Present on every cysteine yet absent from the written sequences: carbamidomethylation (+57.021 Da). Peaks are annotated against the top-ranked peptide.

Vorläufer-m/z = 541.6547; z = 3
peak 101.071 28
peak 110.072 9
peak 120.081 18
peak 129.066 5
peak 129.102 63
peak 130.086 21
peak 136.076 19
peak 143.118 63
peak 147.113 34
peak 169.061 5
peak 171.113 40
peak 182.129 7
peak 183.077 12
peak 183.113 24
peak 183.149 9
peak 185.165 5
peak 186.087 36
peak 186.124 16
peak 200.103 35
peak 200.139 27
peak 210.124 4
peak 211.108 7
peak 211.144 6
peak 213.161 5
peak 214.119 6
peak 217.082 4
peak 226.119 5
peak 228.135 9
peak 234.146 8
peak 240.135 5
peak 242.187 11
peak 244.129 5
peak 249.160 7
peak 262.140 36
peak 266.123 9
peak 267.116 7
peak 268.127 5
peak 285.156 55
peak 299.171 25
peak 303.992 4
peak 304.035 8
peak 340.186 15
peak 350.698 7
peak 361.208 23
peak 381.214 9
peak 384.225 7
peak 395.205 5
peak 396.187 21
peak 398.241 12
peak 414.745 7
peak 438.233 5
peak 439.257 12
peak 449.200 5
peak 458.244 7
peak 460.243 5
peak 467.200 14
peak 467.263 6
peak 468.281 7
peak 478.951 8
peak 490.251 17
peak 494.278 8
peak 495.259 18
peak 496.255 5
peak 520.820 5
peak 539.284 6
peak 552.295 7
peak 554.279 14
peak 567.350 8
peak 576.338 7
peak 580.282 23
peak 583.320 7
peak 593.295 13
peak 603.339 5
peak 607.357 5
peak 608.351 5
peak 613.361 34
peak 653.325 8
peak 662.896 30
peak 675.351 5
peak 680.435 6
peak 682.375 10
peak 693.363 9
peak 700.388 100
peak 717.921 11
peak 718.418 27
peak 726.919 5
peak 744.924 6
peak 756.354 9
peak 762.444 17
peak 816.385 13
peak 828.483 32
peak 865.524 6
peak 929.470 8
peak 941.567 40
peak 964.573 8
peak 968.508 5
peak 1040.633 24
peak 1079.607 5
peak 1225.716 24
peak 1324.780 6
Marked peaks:
- 700.39: y6
- 129.10: y1-H2O
- 143.12: a2
- 285.16: internal QVG
- 171.11: b2
- 941.57: y8
- 186.09: internal GQ
- 262.14: y2
- 200.10: internal AQ
- 613.36: y11^2
- 147.11: y1
- 828.48: y7
- 662.90: y12^2
- 101.07: Q immonium
- 200.14: internal QV-CO
- 718.42: y13-NH3^2
- 299.17: b3
- 1040.63: y9
- 1225.72: y11
- 361.21: y3
- 130.09: y1-NH3
- 490.25: y4
- 762.44: y14^2
- 340.19: internal PIE
- 554.28: internal PIEVD
- 439.26: internal PIEV
- 398.24: b4
- 242.19: internal LK
- 717.92: y13-H2O^2
- 381.21: b4-NH3
- 183.15: internal PI-CO
- 228.14: internal QV
- 567.35: b11^2
- 384.23: internal VGQV
- 468.28: internal KPIE
- 414.75: y7^2
- 350.70: y6^2
- 576.34: y10-NH3^2
- 583.32: b6
- 1324.78: y12
- 211.14: internal PI
- 438.23: b5-NH3
- 520.82: y9^2
- 185.17: internal VL-CO
- 244.13: y2-H2O
- 726.92: y13^2
- 603.34: y5
- 213.16: internal VL
Sequence: VAQVGQVLKPIEVDK
ID confidence: high, 99%
Runners-up: none
Mods: none
Chemical formula: C73H127N19O22
Theoretical neutral mass: 1621.9403 Da
Intensity explained: 69%
Backbone bonds with an ion: 13 of 14

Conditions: The sample derives from Helicobacter cinaedi CCUG 18818 = ATCC BAA-847. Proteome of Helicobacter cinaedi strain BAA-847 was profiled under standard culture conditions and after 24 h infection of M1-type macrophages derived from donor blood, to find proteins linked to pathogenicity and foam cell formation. Sample details: strain: ATCC BAA-847. Peptides were generated by digestion with trypsin. For these measurements the instrument was Q Exactive HF.